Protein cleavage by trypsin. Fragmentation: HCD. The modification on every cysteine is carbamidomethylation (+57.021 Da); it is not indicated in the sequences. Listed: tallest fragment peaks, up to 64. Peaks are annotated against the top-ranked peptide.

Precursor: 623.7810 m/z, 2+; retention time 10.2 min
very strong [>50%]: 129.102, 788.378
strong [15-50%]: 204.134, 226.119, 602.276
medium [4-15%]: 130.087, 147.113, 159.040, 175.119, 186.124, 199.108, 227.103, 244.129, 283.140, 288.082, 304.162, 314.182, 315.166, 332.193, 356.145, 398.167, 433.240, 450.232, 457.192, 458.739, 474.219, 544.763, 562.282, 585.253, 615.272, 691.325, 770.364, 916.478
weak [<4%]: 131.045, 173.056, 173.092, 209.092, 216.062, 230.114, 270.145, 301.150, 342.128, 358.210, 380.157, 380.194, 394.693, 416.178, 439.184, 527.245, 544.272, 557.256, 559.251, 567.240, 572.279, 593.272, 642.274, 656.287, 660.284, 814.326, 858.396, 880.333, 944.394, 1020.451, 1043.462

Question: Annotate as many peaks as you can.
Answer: 129.102 y1-H2O, 130.087 y1-NH3, 131.045 a1, 147.113 y1, 159.040 b1, 173.056 internal GD, 186.124 y2-H2O, 199.108 internal PE-CO, 204.134 y2, 209.092 internal PE-H2O, 216.062 b2, 227.103 internal PE, 230.114 internal TQ, 244.129 internal DK, 301.150 internal GDK, 314.182 y3-H2O, 315.166 y3-NH3, 332.193 y3, 356.145 internal PEE, 394.693 y7^2, 416.178 internal ETQG, 433.240 y4, 450.232 y8-NH3^2, 457.192 internal PEET, 458.739 y8^2, 544.272 y5-H2O, 544.763 y10^2, 562.282 y5, 585.253 internal PEETQ, 615.272 p-NH3^2, 642.274 internal PEETQG, 691.325 y6, 770.364 y7-H2O, 788.378 y7, 814.326 b7, 916.478 y8

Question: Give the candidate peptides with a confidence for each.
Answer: [Carbamyl]-DGDKPEETQGK (secure)